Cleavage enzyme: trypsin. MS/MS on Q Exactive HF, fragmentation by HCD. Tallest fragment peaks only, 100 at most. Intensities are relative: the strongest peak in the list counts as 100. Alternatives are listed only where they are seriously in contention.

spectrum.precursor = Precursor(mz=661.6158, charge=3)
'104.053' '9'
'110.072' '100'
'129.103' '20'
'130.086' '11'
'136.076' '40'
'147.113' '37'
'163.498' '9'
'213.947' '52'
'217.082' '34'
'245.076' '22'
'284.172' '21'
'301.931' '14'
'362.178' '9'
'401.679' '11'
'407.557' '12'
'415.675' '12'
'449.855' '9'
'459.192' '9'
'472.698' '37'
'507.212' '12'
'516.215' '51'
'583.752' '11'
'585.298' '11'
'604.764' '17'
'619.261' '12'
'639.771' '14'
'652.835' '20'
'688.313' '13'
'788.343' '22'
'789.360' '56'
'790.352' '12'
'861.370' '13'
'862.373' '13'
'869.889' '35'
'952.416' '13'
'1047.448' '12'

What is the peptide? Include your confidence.
DEYERHNSYTCEATHK (high, 99%)

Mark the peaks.
imm(H) at 110.072 | y7 at 789.360 | b8^2 at 516.215 | imm(Y) at 136.076 | y1 at 147.113 | b7^2 at 472.698 | y14^2 at 869.889 | a2 at 217.082 | b2 at 245.076 | y13^2 at 788.343 | y2 at 284.172 | y1-18 at 129.103 | y6 at 688.313 | y14-17^2 at 861.370 | y8 at 952.416 | b6^2 at 415.675 | b8-18^2 at 507.212 | y1-17 at 130.086 | y5 at 585.298

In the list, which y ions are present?
y1, y2, y5, y6, y7, y8, y13 and y14.